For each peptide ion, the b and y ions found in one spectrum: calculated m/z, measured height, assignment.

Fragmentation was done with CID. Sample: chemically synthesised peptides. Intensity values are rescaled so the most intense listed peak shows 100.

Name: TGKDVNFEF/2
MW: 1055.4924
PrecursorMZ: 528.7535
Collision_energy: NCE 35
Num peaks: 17
166.09 21 y1+
287.17 5 b3+
295.13 9 y2+
381.69 6 b7++
402.20 3 b4+
442.20 16 y3+
446.21 100 b8++
449.72 2 y7++
478.23 3 y8++
501.27 41 b5+
556.24 12 y4+
615.31 24 b6+
655.31 2 y5+
762.38 40 b7+
770.34 2 y6+
891.42 94 b8+
898.43 4 y7+

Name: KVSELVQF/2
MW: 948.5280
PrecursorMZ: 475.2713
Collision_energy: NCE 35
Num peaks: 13
166.09 35 y1+
228.17 6 b2+
294.14 51 y2+
315.20 4 b3+
328.70 10 b6++
393.21 43 y3+
444.25 12 b4+
506.30 8 y4+
557.33 28 b5+
635.34 3 y5+
656.40 100 b6+
722.37 5 y6+
784.46 93 b7+

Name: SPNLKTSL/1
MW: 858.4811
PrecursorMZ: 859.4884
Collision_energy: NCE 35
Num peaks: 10
299.14 14 b3+
320.18 1 y3+
412.22 82 b4+
448.28 31 y4+
540.31 89 b5+
561.36 32 y5+
641.36 100 b6+
675.40 34 y6+
728.39 69 b7+
772.46 4 y7+

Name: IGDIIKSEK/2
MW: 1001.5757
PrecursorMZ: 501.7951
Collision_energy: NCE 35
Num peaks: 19
147.11 3 y1+
171.11 6 b2+
276.16 2 y2+
286.14 44 b3+
359.23 10 y6++
363.19 26 y3+
364.22 4 b7++
399.22 22 b4+
416.74 50 y7++
445.25 100 y8++
491.28 27 y4+
512.31 9 b5+
604.37 60 y5+
640.40 4 b6+
717.45 24 y6+
727.43 3 b7+
832.48 21 y7+
856.48 15 b8+
889.50 39 y8+

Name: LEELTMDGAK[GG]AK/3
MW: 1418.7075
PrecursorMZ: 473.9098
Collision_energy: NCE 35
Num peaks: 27
147.11 4 y1+
218.15 12 y2+
230.65 4 y3++
243.13 50 b2+
266.17 7 y4++
294.68 22 y5++
352.19 34 y6++
372.18 19 b3+
417.71 23 y7++
460.29 47 y3+
468.23 3 y8++
485.26 16 b4+
524.78 19 y9++
531.32 14 y4+
586.31 30 b5+
588.35 45 y5+
589.30 100 y10++
601.79 3 b10++
637.31 4 b11++
653.82 48 y11++
703.37 37 y6+
717.35 12 b6+
832.38 7 b7+
834.41 5 y7+
889.40 7 b8+
935.46 2 y8+
960.43 2 b9+

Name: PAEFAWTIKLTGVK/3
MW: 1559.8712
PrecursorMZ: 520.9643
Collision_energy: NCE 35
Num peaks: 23
169.10 5 b2+
298.14 6 b3+
303.20 2 y3+
323.22 2 y6++
379.76 3 y7++
404.25 4 y4+
430.28 6 y8++
445.21 3 b4+
558.84 11 y10++
579.32 2 b10++
629.85 1 b11++
632.38 34 y11++
645.43 12 y6+
658.36 2 b12++
696.90 100 y12++
702.32 5 b6+
707.89 4 b13++
732.42 82 y13++
758.51 6 y7+
803.37 2 b7+
859.56 7 y8+
916.46 1 b8+
1045.64 3 y9+